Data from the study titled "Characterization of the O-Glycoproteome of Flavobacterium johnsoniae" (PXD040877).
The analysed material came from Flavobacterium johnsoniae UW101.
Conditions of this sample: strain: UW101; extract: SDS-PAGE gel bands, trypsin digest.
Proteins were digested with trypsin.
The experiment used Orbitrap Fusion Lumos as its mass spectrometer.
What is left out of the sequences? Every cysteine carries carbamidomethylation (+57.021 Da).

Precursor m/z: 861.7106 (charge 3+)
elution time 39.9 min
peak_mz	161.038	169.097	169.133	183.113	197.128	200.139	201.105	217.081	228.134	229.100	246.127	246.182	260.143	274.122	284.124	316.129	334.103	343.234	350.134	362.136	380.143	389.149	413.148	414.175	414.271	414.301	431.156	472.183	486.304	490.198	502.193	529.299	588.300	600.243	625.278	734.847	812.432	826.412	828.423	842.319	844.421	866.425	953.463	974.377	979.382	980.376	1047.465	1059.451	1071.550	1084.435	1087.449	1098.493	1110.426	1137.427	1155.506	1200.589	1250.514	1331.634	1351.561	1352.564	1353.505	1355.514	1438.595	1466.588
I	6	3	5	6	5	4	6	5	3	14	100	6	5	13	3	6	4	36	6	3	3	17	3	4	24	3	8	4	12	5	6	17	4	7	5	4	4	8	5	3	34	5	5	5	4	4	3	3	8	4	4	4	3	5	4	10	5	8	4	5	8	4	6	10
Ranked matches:
1) CLDTYADFEHMEGGIPW[+31.9898]DAPVK, 0.90
Chemical formula: C114H163N27O38S2
Precursor error: +0.2 ppm
Matched intensity: 68%
Bond coverage: 12 of 21
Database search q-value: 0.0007
Source protein: Chitinase ChiA (chiA, A5FB63)
Organism: Flavobacterium johnsoniae
Observed mass: 2582.110 Da
Order taken from the database: C1-L2, Y5-E9, G13-I15, P16-W17, V21-K22
Peak annotations: 246.127 -> a2 | 343.234 -> y3 | 844.421 -> y7 | 414.271 -> y4 | 389.149 -> b3 | 529.299 -> y5 | 274.122 -> b2 | 1200.589 -> y11 | 826.412 -> y7-H2O | 1071.550 -> y10 | 431.156 -> int(PW[+31.9898]D) | 1331.634 -> y12 | 246.182 -> y2 | 316.129 -> int(PW[+31.9898]) | 350.134 -> int(YAD) | 502.193 -> int(PW[+31.9898]DA) | 169.133 -> int(PV-CO) | 197.128 -> int(PV) | 217.081 -> int(DT) | 490.198 -> b4 | 472.183 -> b4-H2O | 414.175 -> int(FEH) | 734.847 -> y13²⁺ | 1155.506 -> y20²⁺ | 334.103 -> int(W[+31.9898]D) | 228.134 -> int(GGI) | 362.136 -> int(DTY-H2O) | 284.124 -> int(DAP) | 1047.465 -> y18²⁺ | 380.143 -> int(DTY) | 169.097 -> int(AP)